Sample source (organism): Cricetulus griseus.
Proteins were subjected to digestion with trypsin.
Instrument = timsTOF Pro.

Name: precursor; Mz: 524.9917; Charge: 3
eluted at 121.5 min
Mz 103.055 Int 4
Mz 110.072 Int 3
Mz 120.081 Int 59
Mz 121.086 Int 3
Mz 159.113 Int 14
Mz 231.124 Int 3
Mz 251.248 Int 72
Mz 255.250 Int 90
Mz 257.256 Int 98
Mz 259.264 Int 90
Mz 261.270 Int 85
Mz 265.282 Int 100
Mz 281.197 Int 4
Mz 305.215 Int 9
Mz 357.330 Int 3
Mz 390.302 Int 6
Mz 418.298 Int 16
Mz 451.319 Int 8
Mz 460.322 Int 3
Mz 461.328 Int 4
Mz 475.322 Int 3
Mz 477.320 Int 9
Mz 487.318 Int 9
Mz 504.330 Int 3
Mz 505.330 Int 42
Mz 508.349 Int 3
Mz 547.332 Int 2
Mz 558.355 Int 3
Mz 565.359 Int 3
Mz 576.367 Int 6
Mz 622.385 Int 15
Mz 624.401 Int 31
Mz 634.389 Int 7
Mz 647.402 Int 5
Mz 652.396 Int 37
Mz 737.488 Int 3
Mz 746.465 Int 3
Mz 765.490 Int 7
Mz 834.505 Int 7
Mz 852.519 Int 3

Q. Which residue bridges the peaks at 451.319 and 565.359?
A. Between the peaks lies a gap of 114.040, matching asparagine (N), for which the residue mass is 114.043.

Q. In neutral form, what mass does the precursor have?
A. That works out to 1571.953 Da: (m/z − 1.00728) × 3.

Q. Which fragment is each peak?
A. y1 +K(tmtpro) at 451.319 | y2 +N at 565.359 | y3 +G at 622.385 | b1 +(tmtpro)-L at 418.298 | b2 +S at 505.330 | b3 +F at 652.396 | b4 +I at 765.490 | b5 +S at 852.519 | b2-H2O at 487.318 | b3-H2O at 634.389 | b5-H2O at 834.505 | a1 at 390.302 | a3 at 624.401 | a4 at 737.488 | imm. F at 120.081 | tag ion at 305.215 | imm. F M+1 at 121.086

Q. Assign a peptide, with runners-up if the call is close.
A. (tmtpro)-LSFISVGNK(tmtpro)
Match confidence: very high

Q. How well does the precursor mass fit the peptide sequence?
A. Using the theoretical m/z of 524.9917, one obtains an error of 0.0 ppm.